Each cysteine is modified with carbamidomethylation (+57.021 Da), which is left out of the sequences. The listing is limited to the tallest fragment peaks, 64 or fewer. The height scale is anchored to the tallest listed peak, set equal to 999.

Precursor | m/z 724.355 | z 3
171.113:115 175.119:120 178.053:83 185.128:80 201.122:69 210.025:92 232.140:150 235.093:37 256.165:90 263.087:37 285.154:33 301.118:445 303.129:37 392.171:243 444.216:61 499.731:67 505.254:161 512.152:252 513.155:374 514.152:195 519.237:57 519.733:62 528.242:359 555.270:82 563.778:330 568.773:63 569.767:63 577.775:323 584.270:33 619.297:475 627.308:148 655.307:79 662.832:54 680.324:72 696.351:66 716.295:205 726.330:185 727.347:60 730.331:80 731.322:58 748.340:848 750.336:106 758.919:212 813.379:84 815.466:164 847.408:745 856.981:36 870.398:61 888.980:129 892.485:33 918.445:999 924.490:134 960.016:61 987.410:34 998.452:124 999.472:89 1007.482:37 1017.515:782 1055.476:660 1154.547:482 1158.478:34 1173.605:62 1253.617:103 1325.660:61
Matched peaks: y1 at 175.119; y2 at 232.140; y3 at 392.171; y4 at 505.254; y5 at 619.297; y6 at 748.340; y7 at 847.408; y8 at 918.445; y9 at 1017.515; y11 at 1173.605; b2 at 263.087; b5 at 584.270; b6 at 655.307; b8 at 813.379; b9 at 870.398; b10 at 998.452; b10++ at 499.731; b11 at 1055.476; b11++ at 528.242; b12 at 1154.547; b12++ at 577.775; b13 at 1253.617; b13++ at 627.308; b14++ at 662.832; y6-H2O at 730.331; b11-H2O++ at 519.237; b11-NH3++ at 519.733; b12-H2O++ at 568.773; a2 at 235.093; int. VA at 171.113; int. LA at 185.128; int. GVV at 256.165; int. QGV at 285.154
Likeliest peptide: MMLAHAASGQGVVAVENICGR (very high, 99%)
Modifications: only the fixed ones | Molecular formula: C89H151N29O28S3 | Calculated mass: 2170.0445 Da | Share of listed intensity explained: 67% | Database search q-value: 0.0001 | Protein: Dihydrolipoyl dehydrogenase (lpdA, P72740) | Location: 328-348 | Species: Synechocystis sp. | Precursor neutral mass: 2170.043 Da | Order not shown by the fragments: L3-H5, A7-S8

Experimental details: This sample is of Synechocystis sp. PCC 6803 substr. GT-S origin. Digest: trypsin. The mass spectrometer was Q Exactive HF.